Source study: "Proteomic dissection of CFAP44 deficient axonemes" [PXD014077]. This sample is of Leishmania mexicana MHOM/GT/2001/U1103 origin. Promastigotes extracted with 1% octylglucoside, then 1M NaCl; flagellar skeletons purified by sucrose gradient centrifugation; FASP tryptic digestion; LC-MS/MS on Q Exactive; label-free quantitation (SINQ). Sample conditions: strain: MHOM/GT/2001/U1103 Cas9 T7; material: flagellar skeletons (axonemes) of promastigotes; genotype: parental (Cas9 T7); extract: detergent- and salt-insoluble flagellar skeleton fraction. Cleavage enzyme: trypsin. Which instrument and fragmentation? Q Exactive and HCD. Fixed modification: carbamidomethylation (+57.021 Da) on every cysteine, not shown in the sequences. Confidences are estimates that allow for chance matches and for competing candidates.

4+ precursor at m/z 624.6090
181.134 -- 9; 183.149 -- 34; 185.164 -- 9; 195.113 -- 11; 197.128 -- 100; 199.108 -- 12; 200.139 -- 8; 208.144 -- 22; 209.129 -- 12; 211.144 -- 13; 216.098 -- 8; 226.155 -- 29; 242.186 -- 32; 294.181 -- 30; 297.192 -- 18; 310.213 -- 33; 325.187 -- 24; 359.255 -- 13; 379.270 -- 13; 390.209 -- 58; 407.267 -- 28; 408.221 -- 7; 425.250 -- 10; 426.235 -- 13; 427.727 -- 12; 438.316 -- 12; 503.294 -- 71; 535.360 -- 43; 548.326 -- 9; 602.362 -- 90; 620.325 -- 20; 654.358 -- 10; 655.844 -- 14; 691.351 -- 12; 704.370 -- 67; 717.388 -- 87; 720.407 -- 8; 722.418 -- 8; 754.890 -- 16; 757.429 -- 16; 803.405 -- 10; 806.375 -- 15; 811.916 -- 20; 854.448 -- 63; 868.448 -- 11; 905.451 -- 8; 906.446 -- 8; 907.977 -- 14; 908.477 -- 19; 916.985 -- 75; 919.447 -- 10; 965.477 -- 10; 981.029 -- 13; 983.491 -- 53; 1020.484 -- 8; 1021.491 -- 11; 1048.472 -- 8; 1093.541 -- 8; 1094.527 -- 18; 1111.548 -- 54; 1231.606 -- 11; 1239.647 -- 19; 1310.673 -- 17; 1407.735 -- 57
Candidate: KPPVIKPINTPAKQEHDVLGTGR [0.99]
PTMs: none | Elemental formula: C111H187N33O32 | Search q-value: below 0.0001 | From protein: Flagellum targeting protein kharon1 (LMXM_36_5850, E9AU20) | Observed mass: 2494.407 Da
Ions assigned: 183.149 = int(PI-CO), 195.113 = int(PP), 197.128 = int(PV), 199.108 = int(TP), 200.139 = int(AK), 208.144 = b2-H2O, 209.129 = b2-NH3, 211.144 = int(PI), 216.098 = int(NT), 226.155 = b2, 242.186 = int(IK), 294.181 = int(PPV), 297.192 = int(PAK), 310.213 = int(PVI), 325.187 = int(PIN), 390.209 = y4, 407.267 = int(PPVI), 425.250 = int(PAKQ), 426.235 = int(PINT), 427.727 = y8²⁺, 503.294 = y5, 535.360 = b5, 602.362 = y6, 620.325 = y11²⁺, 654.358 = y18³⁺, 655.844 = y12²⁺, 691.351 = int(PAKQEH), 704.370 = y13²⁺, 717.388 = y7, 754.890 = y14²⁺, 757.429 = y21³⁺, 803.405 = y15-NH3²⁺, 811.916 = y15²⁺, 854.448 = y8, 907.977 = y17-H2O²⁺, 908.477 = y17-NH3²⁺, 916.985 = y17²⁺, 965.477 = y9-H2O, 981.029 = y18²⁺, 983.491 = y9, 1093.541 = y10-H2O, 1094.527 = y10-NH3, 1111.548 = y10, 1239.647 = y11, 1310.673 = y12, 1407.735 = y13